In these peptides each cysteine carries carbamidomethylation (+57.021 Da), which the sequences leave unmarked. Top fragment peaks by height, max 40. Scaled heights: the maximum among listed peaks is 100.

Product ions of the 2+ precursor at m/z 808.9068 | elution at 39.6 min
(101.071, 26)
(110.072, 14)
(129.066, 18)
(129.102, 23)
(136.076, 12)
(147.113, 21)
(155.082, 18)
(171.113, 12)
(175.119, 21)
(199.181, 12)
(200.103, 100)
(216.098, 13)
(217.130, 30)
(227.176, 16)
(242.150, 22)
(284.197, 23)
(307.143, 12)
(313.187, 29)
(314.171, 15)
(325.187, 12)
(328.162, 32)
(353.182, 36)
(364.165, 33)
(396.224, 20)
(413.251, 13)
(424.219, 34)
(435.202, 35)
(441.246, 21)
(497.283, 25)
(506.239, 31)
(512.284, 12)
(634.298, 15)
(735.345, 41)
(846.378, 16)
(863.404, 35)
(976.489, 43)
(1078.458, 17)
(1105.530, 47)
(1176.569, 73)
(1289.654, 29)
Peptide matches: {"GAAQLAELQTQAAGCK": "99%"}
PTMs: only the fixed ones; Molecular formula: C66H113N21O24S; Calculated monoisotopic mass: 1615.7988 Da; Backbone bonds with an ion: 14 of 15; Protein match: 1-phosphatidylinositol 4,5-bisphosphate phosphodiesterase beta-2 (Plcb2, A3KGF7); Residues: 928-943; Measured neutral mass: 1615.799 Da
Explained peaks: 101.071 a2, 129.066 b2, 129.102 y1-H2O, 147.113 y1, 200.103 b3, 242.150 QL internal, 307.143 y2, 313.187 AQL internal, 314.171 LAE internal, 328.162 b4, 364.165 y3, 413.251 a5, 424.219 b5-NH3, 435.202 y4, 441.246 b5, 506.239 y5, 512.284 b6, 634.298 y6, 735.345 y7, 846.378 y8-NH3, 863.404 y8, 976.489 y9, 1105.530 y10, 1176.569 y11, 1289.654 y12

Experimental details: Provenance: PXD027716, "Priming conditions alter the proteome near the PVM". Derived from Mus musculus. The sample: strain: T. gondii ME49 expressing GFP and luciferase; material: bone marrow-derived dendritic cells; treatment: Toxoplasma gondii infection; time: 2 h post-infection. The digesting enzyme was trypsin. Instrument = Q Exactive HF; fragmentation = HCD.